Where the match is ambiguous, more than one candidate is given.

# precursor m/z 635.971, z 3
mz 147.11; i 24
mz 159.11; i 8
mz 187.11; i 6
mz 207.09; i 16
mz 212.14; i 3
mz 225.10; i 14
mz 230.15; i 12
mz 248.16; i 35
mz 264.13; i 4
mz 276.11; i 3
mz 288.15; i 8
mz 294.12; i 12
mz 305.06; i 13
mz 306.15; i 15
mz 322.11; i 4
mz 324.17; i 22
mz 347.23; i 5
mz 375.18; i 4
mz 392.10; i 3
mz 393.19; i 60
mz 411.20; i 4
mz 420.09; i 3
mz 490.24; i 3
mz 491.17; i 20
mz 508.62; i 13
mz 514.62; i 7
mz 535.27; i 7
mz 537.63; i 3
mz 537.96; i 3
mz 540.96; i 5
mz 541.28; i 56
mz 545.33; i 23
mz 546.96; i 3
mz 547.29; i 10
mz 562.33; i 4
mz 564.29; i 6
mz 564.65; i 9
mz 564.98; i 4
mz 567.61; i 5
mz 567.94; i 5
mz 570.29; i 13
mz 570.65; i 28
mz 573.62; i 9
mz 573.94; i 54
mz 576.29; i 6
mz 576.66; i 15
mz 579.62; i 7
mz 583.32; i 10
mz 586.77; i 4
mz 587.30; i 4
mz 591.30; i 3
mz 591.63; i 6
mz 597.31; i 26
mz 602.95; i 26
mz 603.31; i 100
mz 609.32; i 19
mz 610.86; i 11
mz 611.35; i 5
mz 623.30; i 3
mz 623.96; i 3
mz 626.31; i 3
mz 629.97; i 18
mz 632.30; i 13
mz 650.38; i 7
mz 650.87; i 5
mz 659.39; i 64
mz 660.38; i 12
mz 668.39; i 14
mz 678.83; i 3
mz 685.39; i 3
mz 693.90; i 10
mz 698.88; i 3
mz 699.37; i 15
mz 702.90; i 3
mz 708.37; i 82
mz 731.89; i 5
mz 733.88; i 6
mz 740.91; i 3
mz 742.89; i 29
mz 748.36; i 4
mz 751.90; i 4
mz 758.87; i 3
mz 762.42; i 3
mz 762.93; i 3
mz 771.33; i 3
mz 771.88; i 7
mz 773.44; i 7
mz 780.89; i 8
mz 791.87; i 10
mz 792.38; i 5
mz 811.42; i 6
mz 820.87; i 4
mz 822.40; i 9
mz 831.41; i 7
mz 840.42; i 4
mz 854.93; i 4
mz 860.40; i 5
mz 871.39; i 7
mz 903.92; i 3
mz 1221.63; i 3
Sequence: VSHS[Phospho]PPPKQRS[Phospho]PTVTK
Match confidence: 99%
Measured neutral mass: 1904.891 Da | Order taken from the database: P7-S11, P12-T13
What each peak is: 147.11: y1; 159.11: a2; 187.11: b2; 207.09: int. SH-H2O; 225.10: int. SH; 230.15: y2-H2O; 248.16: y2; 305.06: int. HS[Phospho]; 306.15: b3-H2O; 324.17: b3; 347.23: y3; 392.10: int. SHS[Phospho]; 393.19: b4-H3PO4; 490.24: b5-H3PO4; 491.17: b4; 545.33: y5; 562.33: y10-H3PO4++; 573.94: y14+++; 587.30: b6-H3PO4; 602.95: y15+++; 603.31: parent-H3PO4+++; 610.86: y11-H3PO4++; 611.35: y11-H3PO4++ M+1; 629.97: parent-H2O+++; 632.30: b11-H3PO4++; 659.39: y12-H3PO4++; 699.37: y12-H2O++; 708.37: y12++; 742.89: y13-H3PO4++; 771.33: b13-H2O++; 780.89: b14-H3PO4++; 791.87: y13++; 820.87: b14-H2O++; 831.41: b15-H3PO4++; 854.93: y15-H3PO4++; 860.40: y14++; 871.39: b15-H2O++; 903.92: y15++; 1221.63: y10

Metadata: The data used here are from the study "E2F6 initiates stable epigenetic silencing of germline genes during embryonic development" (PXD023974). Species sampled: Mus musculus. The sample: strain: E14TG2a embryonic stem cells; material: nuclear extract; genotype: 3xHA-E2F6 expressing; treatment: anti-HA immunoprecipitation. The instrument used was Q Exactive Plus.